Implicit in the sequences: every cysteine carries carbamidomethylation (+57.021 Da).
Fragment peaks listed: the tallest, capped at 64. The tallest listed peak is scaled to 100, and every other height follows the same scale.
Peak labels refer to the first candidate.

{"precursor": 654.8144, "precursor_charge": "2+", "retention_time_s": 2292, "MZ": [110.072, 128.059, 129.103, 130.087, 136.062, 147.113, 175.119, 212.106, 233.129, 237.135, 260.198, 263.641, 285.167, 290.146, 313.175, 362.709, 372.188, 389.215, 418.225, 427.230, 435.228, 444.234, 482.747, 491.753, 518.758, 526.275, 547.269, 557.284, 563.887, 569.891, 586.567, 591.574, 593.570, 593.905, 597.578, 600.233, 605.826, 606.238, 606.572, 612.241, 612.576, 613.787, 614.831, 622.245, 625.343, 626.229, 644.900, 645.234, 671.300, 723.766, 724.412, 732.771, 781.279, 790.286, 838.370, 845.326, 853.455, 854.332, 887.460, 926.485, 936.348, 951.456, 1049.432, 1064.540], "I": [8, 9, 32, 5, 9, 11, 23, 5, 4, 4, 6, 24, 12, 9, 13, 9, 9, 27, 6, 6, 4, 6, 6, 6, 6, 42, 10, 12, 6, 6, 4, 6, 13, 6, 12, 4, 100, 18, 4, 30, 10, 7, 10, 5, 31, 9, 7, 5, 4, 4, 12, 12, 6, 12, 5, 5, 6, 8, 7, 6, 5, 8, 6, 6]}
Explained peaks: 129.10 -> y1-H2O | 130.09 -> y1-NH3 | 147.11 -> y1 | 260.20 -> y2 | 285.17 -> b2 | 605.83 -> p-H3PO4 2+ | 790.29 -> b6-NH3 | 838.37 -> b7-H3PO4 | 926.49 -> y8-H3PO4 | 936.35 -> b7 | 951.46 -> b8-H3PO4 | 1049.43 -> b8 | 1064.54 -> b9-H3PO4
Peptide: RQPS(ph)EEEIIK
Probability correct: 80%
Not ruled out: another sequence or form - 20%

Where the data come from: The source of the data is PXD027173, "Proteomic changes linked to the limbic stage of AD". The sample analysed here came from Homo sapiens. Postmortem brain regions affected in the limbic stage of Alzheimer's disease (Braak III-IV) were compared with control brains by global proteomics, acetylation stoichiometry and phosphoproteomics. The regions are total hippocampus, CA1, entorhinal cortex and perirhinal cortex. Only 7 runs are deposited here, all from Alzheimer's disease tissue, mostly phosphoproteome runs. Sample conditions: material: brain tissue, entorhinal cortex; clinical group: Alzheimer's disease (Braak stage III-IV); extract: Fe(III)-IMAC phosphopeptide enrichment. Digestion protease: trypsin. MS/MS on Q Exactive HF, fragmentation by HCD.